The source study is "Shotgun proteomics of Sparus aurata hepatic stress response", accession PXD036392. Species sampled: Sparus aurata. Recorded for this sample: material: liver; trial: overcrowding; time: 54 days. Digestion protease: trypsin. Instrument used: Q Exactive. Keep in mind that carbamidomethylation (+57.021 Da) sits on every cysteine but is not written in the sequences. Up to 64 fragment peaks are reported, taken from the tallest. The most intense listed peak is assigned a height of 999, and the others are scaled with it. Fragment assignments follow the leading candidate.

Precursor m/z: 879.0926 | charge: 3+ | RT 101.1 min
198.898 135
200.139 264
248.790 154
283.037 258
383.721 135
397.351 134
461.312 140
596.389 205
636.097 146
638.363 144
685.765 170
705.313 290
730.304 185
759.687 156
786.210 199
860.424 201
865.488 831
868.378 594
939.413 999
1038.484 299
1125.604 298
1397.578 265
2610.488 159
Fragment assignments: a(2) = 200.139, b(5) = 596.389, y(6) = 705.313, b(8) = 865.488, y(7) = 868.378, y(8) = 939.413, y(9) = 1038.484, b(10) = 1125.604, y(12) = 1397.578
Match: NIVRLPGDPYLEDDVAYNSEAER
Confidence in the match: good, 90%
PTMs: none | Chemical formula: C114H175N31O41 | Calculated monoisotopic mass: 2634.2562 Da | Mass error: -0.1 ppm | From protein: Metalloendopeptidase (LOC115586110, A0A671XG76) | Protein's organism: Sparus aurata | Measured neutral mass: 2634.256 Da | Order not fixed by the main ion series: N1-L5, P6-D8, P9-Y10, E12-D14, N18-R23